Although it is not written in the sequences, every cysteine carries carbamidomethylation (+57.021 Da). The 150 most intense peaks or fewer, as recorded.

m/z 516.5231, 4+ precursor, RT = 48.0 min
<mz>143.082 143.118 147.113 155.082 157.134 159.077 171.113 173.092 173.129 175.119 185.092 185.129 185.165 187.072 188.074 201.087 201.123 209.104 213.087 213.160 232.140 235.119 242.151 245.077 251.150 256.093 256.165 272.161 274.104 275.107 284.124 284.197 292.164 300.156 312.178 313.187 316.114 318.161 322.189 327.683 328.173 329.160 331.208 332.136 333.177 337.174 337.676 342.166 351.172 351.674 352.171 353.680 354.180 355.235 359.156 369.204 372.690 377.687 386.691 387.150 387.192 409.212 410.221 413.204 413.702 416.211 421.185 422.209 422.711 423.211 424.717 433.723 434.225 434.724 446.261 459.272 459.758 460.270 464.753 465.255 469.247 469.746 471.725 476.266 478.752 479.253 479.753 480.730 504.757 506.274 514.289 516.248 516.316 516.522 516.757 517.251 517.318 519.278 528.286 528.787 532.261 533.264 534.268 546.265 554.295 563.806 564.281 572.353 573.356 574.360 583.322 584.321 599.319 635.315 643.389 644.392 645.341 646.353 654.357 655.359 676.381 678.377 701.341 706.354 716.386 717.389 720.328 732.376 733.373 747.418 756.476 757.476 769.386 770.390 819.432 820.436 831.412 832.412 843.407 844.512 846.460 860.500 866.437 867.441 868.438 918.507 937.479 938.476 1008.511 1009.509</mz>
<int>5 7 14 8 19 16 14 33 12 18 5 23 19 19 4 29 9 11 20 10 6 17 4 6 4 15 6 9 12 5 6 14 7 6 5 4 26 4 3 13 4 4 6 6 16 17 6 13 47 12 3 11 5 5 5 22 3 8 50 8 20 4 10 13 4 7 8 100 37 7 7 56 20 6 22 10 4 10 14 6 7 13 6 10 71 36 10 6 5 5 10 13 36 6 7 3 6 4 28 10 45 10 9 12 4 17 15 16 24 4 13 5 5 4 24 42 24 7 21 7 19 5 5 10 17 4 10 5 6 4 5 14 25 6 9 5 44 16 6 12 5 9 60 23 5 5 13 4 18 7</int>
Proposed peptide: HPDITHAALVAAPDAHLGEK, near certain
Mods: none
Elemental formula: C91H143N27O28
Calculated mass: 2062.0596 Da
Mass error: +1.8 ppm
Share of listed intensity explained: 58%
From protein: 2,3-dihydroxybenzoate-AMP ligase (Pden_2386, A1B4N1)
Location: 455-474
Species: Paracoccus denitrificans
Neutral mass: 2062.063 Da
Order not shown by the fragments: H1-P2, D3-T5, G18-E19
What each peak is: y(1) = 147.11; y(3) = 333.18; y(4) = 446.26; y(5) = 583.32; y(5)^2 = 292.16; y(6) = 654.36; y(6)^2 = 327.68; y(7) = 769.39; y(8) = 866.44; y(8)^2 = 433.72; y(9) = 937.48; y(10) = 1008.51; y(10)^2 = 504.76; y(11)^2 = 554.30; y(13)^2 = 646.35; b(2) = 235.12; b(5) = 564.28; b(6) = 701.34; b(6)^2 = 351.17; b(7)^2 = 386.69; b(8) = 843.41; b(8)^2 = 422.21; b(9)^2 = 478.75; b(10)^2 = 528.29; b(11)^2 = 563.81; b(12)^2 = 599.32; y(8)-H2O^2 = 424.72; b(3)-H2O = 332.14; b(5)-H2O = 546.27; b(6)-H2O^2 = 342.17; b(7)-H2O^2 = 377.69; b(8)-H2O^2 = 413.20; b(9)-H2O^2 = 469.75; b(10)-H2O^2 = 519.28; prec^4 = 516.52; internal-AA = 143.08; internal-VA-CO = 143.12; internal-AL-CO = 157.13; internal-DA-CO = 159.08; internal-VA = 171.11; internal-PD-CO = 185.09; internal-AL = 185.13; internal-LV-CO = 185.17; internal-DA = 187.07; internal-HA = 209.10; internal-PD = 213.09; internal-LV = 213.16; internal-VAA = 242.15; internal-HL = 251.15; internal-AAL = 256.17; internal-APD = 284.12; internal-ALV = 284.20; internal-LGE = 300.16; internal-AHL = 322.19; internal-AALV = 355.24; internal-PDAH = 421.19; internal-PDAHL = 534.27; internal-PDITHA = 635.32; internal-DA isotope = 188.07; b(6)^2 isotope = 351.67; b(7)^2 isotope = 387.19; b(8)-H2O^2 isotope = 413.70; b(8)^2 isotope = 422.71; b(8)^2 2nd isotope = 423.21; y(8)^2 isotope = 434.23; y(8)^2 2nd isotope = 434.72; b(9)^2 isotope = 479.25; b(9)^2 2nd isotope = 479.75; b(10)^2 isotope = 528.79; y(5) isotope = 584.32; y(6) isotope = 655.36; y(7) isotope = 770.39; y(8) isotope = 867.44; y(8) 2nd isotope = 868.44; y(9) isotope = 938.48; y(10) isotope = 1009.51

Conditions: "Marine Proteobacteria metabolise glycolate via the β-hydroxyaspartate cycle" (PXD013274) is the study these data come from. Sample source (organism): Paracoccus denitrificans PD1222. Recorded for this sample: strain: PD1222; material: cells; time: mid-exponential phase; extract: SDS lysate, tryptic peptides (SP3). Protease for the digest: trypsin. The measurements were made on Q Exactive.